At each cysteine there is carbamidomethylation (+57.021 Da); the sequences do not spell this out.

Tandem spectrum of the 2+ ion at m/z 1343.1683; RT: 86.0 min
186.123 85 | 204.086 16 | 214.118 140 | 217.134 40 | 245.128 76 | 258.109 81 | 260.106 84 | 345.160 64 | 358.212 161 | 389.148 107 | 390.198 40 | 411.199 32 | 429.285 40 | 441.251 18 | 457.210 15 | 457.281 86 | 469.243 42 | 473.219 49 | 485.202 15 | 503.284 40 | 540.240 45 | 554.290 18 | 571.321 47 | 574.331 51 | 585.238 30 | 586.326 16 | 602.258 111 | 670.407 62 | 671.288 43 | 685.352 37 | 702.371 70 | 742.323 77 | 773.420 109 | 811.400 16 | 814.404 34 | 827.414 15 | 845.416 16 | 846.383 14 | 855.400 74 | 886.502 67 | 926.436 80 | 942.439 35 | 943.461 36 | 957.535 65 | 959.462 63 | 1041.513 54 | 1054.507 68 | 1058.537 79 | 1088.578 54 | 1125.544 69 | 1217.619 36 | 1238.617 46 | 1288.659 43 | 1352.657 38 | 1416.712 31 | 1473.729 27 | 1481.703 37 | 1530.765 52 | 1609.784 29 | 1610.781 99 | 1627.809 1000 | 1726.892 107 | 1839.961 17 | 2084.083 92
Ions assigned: {"y3": 390.198, "y4": 503.284, "y6": 702.371, "y7": 773.420, "y8": 886.502, "y9": 957.535, "y10": 1088.578, "y11": 1217.619, "y12": 1288.659, "y14": 1416.712, "y15": 1473.729, "y16": 1530.765, "y17": 1627.809, "y17^2+": 814.404, "y18": 1726.892, "y19": 1839.961, "y21": 2084.083, "b2": 214.118, "b3": 345.160, "b4": 473.219, "b5": 602.258, "b7": 846.383, "b8": 959.462, "b9": 1058.537, "y6-NH3": 685.352, "y17-H2O": 1609.784, "y17-NH3": 1610.781, "b5-NH3": 585.238, "b8-NH3": 942.439, "b9-NH3": 1041.513, "a2": 186.123, "int PF-CO": 217.134, "int PF": 245.128, "int QE": 258.109, "int MQ": 260.106, "int PFL": 358.212, "int MQE": 389.148, "int PGGGAA": 411.199, "int PFLV": 457.281}
Sequences that fit:
1. NVMQEPFLVPGGGAAEMALAQALNEK	high
Neutral mass: 2684.322 Da

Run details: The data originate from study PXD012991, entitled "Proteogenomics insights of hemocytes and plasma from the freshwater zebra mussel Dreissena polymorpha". Derived from Dreissena polymorpha. Protease for the digest: trypsin. Instrument | Q Exactive.